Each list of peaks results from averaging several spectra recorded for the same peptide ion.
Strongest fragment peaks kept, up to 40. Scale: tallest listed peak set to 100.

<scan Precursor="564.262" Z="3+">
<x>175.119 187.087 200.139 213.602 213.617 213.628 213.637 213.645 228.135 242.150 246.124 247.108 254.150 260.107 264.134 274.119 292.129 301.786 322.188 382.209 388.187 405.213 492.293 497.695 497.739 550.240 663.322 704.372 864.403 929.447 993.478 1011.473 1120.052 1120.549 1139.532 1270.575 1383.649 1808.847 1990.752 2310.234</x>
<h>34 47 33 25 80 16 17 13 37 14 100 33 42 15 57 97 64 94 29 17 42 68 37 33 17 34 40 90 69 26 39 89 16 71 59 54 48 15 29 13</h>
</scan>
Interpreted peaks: {"y1": 175.119, "y2": 322.188, "y4": 492.293, "y6": 704.372, "y7": 864.403, "y8": 1011.473, "y9": 1139.532, "b2": 292.129, "b3": 405.213, "b2-H2O": 274.119, "b3-NH3": 388.187, "a2": 264.134}
Shortlist: {"QYLM(ox)QFC(cam)PDAVFR": "confident"}
Elemental formula: C76H111N19O21S2
Calculated mass: 1689.7643 Da
Share of listed intensity explained: 42%
Cleavages seen: 9 of 12
Source protein: DNA topoisomerase 3 (topB, P14294)
Protein positions: 409-421
Species: Escherichia coli

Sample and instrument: Source species: Escherichia coli. Dissociation method: HCD.